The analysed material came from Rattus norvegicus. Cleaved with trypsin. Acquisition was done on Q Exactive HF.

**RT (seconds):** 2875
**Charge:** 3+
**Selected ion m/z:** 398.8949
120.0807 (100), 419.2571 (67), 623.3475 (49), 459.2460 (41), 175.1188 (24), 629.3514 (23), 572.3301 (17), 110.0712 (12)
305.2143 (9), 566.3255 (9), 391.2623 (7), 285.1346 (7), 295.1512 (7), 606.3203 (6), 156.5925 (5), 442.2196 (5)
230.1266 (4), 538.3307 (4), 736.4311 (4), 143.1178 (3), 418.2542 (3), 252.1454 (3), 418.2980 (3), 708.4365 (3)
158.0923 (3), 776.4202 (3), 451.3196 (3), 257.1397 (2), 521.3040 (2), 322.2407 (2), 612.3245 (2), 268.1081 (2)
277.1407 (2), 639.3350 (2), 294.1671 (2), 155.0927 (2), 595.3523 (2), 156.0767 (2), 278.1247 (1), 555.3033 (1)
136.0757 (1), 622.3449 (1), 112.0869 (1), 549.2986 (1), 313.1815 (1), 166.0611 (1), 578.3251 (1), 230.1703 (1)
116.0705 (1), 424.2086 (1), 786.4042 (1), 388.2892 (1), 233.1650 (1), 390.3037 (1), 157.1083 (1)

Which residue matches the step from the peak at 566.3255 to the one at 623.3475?
Subtraction gives 57.0220, which matches the residue mass of glycine (G) (57.0215).

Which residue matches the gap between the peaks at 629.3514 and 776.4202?
Subtraction gives 147.0688, which matches the residue mass of phenylalanine (F) (147.0684).

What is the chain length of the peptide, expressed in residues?
It has 7 residues.

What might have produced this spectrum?
[TMTpro]-NFGLFHR (very high, 99%)

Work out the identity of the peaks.
- Imm-H, 110.0712
- Imm-R-NH3, 112.0869
- Imm-F, 120.0807
- y(2)++, 156.5925
- y(1)-H2O, 157.1083
- y(1)-NH3, 158.0923
- y(1), 175.1188
- y(3)++, 230.1266
- int. FH-CO, 257.1397
- int. FH, 285.1346
- y(2)-H2O, 294.1671
- y(2)-NH3, 295.1512
- whole tag, 305.2143
- a(1), 391.2623
- b(1), 419.2571
- y(3)-NH3, 442.2196
- y(3), 459.2460
- a(2), 538.3307
- b(2)-NH3, 549.2986
- y(4)-NH3, 555.3033
- b(2), 566.3255
- y(4), 572.3301
- a(3), 595.3523
- b(3)-NH3, 606.3203
- y(5)-NH3, 612.3245
- b(3), 623.3475
- y(5), 629.3514
- a(4), 708.4365
- b(4), 736.4311
- y(6), 776.4202